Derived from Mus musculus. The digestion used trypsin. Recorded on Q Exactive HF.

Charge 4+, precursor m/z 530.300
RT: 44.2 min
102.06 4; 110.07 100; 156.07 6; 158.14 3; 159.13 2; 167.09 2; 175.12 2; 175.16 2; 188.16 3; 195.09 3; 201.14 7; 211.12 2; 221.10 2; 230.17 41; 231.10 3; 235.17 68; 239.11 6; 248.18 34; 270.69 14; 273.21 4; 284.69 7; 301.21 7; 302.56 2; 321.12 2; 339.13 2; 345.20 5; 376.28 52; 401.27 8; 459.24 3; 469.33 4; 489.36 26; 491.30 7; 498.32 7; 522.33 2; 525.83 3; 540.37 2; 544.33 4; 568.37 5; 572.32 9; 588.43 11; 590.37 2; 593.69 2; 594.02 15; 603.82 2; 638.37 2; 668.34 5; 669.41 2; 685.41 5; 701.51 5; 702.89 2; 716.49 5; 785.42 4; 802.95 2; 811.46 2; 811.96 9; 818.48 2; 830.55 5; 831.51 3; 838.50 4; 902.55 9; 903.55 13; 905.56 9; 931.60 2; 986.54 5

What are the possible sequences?
* [+229.1629]-AM[+15.9949]IATSETHTELVIK[+229.1629] 0.90

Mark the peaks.
102.06 is E immonium, 110.07 is H immonium, 230.17 is intact tag, 273.21 is a1, 301.21 is b1, 376.28 is y1, 489.36 is y2, 525.83 is y7-H2O++, 568.37 is b4-CH4SO, 588.43 is y3, 669.41 is b5-CH4SO, 701.51 is y4, 830.55 is y5, 931.60 is y6, 986.54 is b8-CH4SO

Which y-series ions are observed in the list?
y1, y2, y3, y4, y5 and y6.

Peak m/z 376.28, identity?
The annotation at m/z 376.28 is y1, which stands for the last residue (K), charge 1+.